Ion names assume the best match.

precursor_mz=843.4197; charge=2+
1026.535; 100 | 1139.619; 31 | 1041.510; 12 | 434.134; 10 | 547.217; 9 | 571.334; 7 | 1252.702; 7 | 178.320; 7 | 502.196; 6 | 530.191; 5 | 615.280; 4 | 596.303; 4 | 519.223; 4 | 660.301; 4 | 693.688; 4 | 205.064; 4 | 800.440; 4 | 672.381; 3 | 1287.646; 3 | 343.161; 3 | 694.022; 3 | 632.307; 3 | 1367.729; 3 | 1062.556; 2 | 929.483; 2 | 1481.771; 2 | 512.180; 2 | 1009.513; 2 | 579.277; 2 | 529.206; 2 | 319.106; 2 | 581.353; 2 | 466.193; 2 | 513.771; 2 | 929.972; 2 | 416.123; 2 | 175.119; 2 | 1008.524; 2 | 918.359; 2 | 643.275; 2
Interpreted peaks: y1 = 175.12; y4 = 571.33; y5 = 672.38; y6 = 800.44; y7 = 929.48; y8 = 1026.54; y8++ = 513.77; y9 = 1139.62; y10 = 1252.70; y11 = 1367.73; y12 = 1481.77; b2 = 205.06; b3 = 319.11; b4 = 434.13; b5 = 547.22; b6 = 660.30; y8-H2O = 1008.52; y8-NH3 = 1009.51; b4-H2O = 416.12; b5-H2O = 529.21; b5-NH3 = 530.19; b6-CH4SO = 596.30; b6-NH3 = 643.28; a5 = 519.22; a6 = 632.31; int NDI = 343.16
Best hit: GM[Oxidation]NDILPEQTPLWR
Match confidence: 99%
Modifications: oxidation on M2
Precursor mass error: +0.3 ppm
Share of listed intensity explained: 80%
Cleavages seen: 10 of 13
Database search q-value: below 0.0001
Neutral mass: 1684.825 Da

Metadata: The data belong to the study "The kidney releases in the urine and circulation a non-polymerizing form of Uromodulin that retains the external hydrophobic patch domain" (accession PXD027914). Recorded for this sample: organism: Homo sapiens; method: Orbitrap Fusion Lumos, trypsin digest, EThcD. Digestion of the proteins employed trypsin. Fragmentation mode: HCD.